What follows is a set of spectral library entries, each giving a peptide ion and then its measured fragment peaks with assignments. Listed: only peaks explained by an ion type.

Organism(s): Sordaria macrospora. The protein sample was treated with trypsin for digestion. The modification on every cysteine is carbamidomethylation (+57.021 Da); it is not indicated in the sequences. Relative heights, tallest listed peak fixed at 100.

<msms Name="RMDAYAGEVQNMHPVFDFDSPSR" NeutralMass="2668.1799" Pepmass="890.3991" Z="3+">
<peak_mz>342.178 359.204 403.176 446.236 447.188 637.280 708.326 721.316 765.338 823.357 894.379 970.428 993.443 1069.496 1104.472 1112.505 1121.501 1166.553 1235.547 1285.591 1303.610 1338.591 1349.570 1366.589 1475.651 1503.655 1548.698 1671.773 1699.779 1961.858 2267.001</peak_mz>
<int>3.0 1.7 6.3 21.1 14.3 2.7 10.6 3.5 2.3 4.3 17.2 11.8 13.3 3.3 1.8 2.7 10.6 100.0 17.6 3.8 12.3 11.2 2.0 34.8 11.0 19.8 2.1 2.2 3.4 11.0 4.1</int>
<assignment>"y3-17" "y3" "b3" "y4" "int(FDSP)" "b5" "b6" "int(PVFDFD)" "b7" "y7" "b8" "y8" "b9" "y9" "b10-17" "b19^2" "b10" "y10" "b11" "y11-18" "y11" "a12" "b12-17" "b12" "a13" "b13" "y13" "a15" "b15" "b17" "y20"</assignment>
</msms>
Match probability: 99%

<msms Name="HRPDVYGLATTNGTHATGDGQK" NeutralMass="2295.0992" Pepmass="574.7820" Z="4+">
<peak_mz>173.092 185.092 185.129 213.087 221.093 258.146 277.141 294.166 296.134 312.156 332.193 384.693 407.198 504.240 505.257 506.247 577.317 585.269 588.284 605.312 635.782 644.299 676.328 679.817 740.386 768.375 797.402 813.383 825.398 910.484 914.420 938.484 971.451 1009.509 1085.487 1186.545 1340.623</peak_mz>
<int>4.7 2.3 1.4 2.6 1.3 1.1 7.5 9.4 2.0 1.4 18.5 1.4 1.7 6.0 4.3 60.9 1.5 4.3 1.3 54.8 1.6 5.4 21.1 2.6 8.0 10.0 2.3 19.1 100.0 13.2 1.8 19.7 12.1 4.2 15.3 9.7 4.8</int>
<assignment>"int(AT)" "int(PD-28)" "int(LA)" "int(PD)" "int(YG)" "y2-17" "b2-17" "b2" "int(GTH)" "int(PDV)" "y3" "b6^2" "y8^2" "y5" "b9^2" "b4" "a5" "y12-17^2" "b5-17" "b5" "y13-17^2" "y13^2" "y7" "y14^2" "a6" "b6" "a7" "y8" "b7" "a8" "y9" "b8" "y10" "b9" "y11" "y12" "y14-18"</assignment>
</msms>
Match probability: 99%

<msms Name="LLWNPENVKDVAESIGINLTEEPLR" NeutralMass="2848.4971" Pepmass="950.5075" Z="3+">
<peak_mz>227.175 273.134 300.169 301.129 341.146 368.231 385.255 413.255 440.213 514.298 527.300 643.339 683.335 744.388 857.471 867.433 954.494 966.495 971.514 1084.602 1124.594 1141.622 1209.619 1254.709 1308.702 1341.744 1379.714 1470.785 1541.815 1578.783 1755.885</peak_mz>
<int>8.1 2.3 2.2 14.0 4.1 4.9 15.4 6.1 3.9 13.0 12.2 10.4 3.9 36.2 20.7 2.9 4.2 6.7 53.6 19.3 7.3 100.0 2.4 12.2 3.2 8.6 1.7 4.2 9.4 3.7 3.1</int>
<assignment>"b2" "int(WN-28)" "int(LW)" "int(WN)" "int(NPE)" "y3-17" "y3" "b3" "int(PENV)" "y4" "b4" "y5" "int(PENVKD)" "y6" "y7" "b7" "y8-17" "b8" "y8" "y9" "y10-17" "y10" "b10" "y11" "b11" "y12" "b12" "y13" "y14" "b14-17" "y16"</assignment>
</msms>
Match probability: 99%

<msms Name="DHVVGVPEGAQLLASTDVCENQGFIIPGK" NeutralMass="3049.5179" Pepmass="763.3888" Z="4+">
<peak_mz>227.102 243.108 253.093 257.124 283.176 284.123 301.186 318.181 352.160 355.160 404.125 414.271 451.232 483.219 508.251 527.352 545.270 579.328 589.303 596.301 607.319 731.448 833.425 890.434 961.476 973.542 1089.532 1102.575 1174.615 1202.618 1262.596 1315.682 1386.728 1476.717</peak_mz>
<int>4.0 1.1 6.9 2.1 3.6 6.4 100.0 2.9 9.9 1.7 1.2 14.6 4.0 11.5 11.0 1.5 7.0 5.4 1.8 4.1 54.4 10.1 4.6 13.6 19.1 1.8 14.1 2.3 2.6 26.2 5.8 8.6 4.3 1.3</int>
<assignment>"int(PE)" "int(NQ)" "b2" "int(GAQ)" "y3-18" "int(PEG)" "y3" "int(GFI)" "b3" "int(PEGA)" "int(CEN)" "y4" "b4" "int(PEGAQ)" "b5" "y5" "b11^2" "a6" "b6-18" "int(PEGAQL)" "b6" "y7" "b8" "b9" "b10" "y9" "b11" "y10" "a12" "b12" "y11" "b13" "b14" "y13"</assignment>
</msms>
Match probability: 99%